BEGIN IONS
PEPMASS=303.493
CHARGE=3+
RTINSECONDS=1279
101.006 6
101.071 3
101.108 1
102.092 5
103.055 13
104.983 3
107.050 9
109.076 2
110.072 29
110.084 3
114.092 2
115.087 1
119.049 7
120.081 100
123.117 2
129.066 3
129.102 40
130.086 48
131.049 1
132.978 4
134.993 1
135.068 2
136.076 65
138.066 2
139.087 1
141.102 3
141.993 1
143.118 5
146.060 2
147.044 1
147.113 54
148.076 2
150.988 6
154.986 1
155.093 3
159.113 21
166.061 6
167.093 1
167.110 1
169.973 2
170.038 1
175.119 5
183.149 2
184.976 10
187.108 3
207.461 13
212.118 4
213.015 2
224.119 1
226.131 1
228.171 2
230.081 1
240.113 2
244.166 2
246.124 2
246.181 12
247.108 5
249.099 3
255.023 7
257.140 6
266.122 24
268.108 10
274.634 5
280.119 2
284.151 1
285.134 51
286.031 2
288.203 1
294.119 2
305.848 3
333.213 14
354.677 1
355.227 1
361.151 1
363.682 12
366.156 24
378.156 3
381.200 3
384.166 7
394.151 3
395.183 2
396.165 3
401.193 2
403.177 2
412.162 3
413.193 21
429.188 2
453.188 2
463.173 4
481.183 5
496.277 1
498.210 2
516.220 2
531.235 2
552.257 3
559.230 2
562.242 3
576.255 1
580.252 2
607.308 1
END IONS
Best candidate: FHQYSVK 0.99
Monoisotopic mass: 907.4552 Da
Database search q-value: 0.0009
From protein: Protein S100-A9 (S100A9, P06702)
Protein positions: 19-25
Neutral mass: 907.457 Da
Specificity: one end was not made by the enzyme
Fragment assignments: y1 147.113, y2 246.181, y3 333.213, y3^2+ 167.110, y4 496.277, y6^2+ 381.200, b2 285.134, b3 413.193, b4 576.255, y1-H2O 129.102, y1-NH3 130.086, y2-H2O 228.171, y5-NH3 607.308, b3-H2O 395.183, b3-NH3 396.165, b4-NH3 559.230, b4-NH3^2+ 280.119, a2 257.140, int(SV-CO) 159.113, int(SV) 187.108, int(HQY) 429.188, int(HQYS) 516.220, imm(Q) 101.071, imm(K) 101.108, imm(H) 110.072, imm(F) 120.081, imm(Y) 136.076

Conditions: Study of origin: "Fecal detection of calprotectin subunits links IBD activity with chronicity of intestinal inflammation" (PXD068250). The biological source of the sample is Homo sapiens. The study examines the configurations (dimers versus heterotetramer) and functions of the calprotectin subunits S100A8 and S100A9 in inflammatory bowel disease. Stool from patients with active IBD was used for co-immunoprecipitation with S100A8 or S100A9 antibodies to define their protein interaction partners, and size-exclusion fractions of stool and recombinant proteins were analysed by LC-MS/MS. Enzymatic digestion was performed using trypsin. Note that the data were acquired on Orbitrap Eclipse with HCD fragmentation.